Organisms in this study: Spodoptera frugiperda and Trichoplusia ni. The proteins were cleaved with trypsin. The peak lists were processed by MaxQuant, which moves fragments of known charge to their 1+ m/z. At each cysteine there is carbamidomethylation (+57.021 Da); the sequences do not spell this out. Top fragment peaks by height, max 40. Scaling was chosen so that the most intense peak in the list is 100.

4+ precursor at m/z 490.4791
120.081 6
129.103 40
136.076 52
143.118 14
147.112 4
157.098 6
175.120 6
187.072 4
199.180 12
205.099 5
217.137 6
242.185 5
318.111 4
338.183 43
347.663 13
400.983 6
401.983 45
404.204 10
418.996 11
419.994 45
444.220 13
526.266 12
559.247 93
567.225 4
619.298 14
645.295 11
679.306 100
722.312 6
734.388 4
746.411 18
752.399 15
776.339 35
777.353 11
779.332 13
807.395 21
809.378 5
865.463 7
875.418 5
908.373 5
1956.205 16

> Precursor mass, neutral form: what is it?
1957.887 Da; that is (m/z − 1.00728) times 4.

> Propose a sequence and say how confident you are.
TRADDYGEMIKPEDYR
Chance of being right: 0.99

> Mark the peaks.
[(175.120, "y1"), (338.183, "y2"), (679.306, "y5"), (807.395, "y6"), (404.204, "y6^2+"), (526.266, "y8^2+"), (619.298, "y10^2+"), (444.220, "b4"), (559.247, "b5"), (722.312, "b6"), (779.332, "b7"), (908.373, "b8"), (187.072, "int AD"), (242.185, "int IK"), (318.111, "int GEM"), (136.076, "imm. Y")]

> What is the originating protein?
Cleavage and polyadenylation specificity factor subunit 2 (LOC118275421, A0A9R0DDK4, Spodoptera frugiperda), residues 464 to 479 (shared; other genes: 2).

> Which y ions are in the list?
y1, y2, y5, y6, y8 and y10.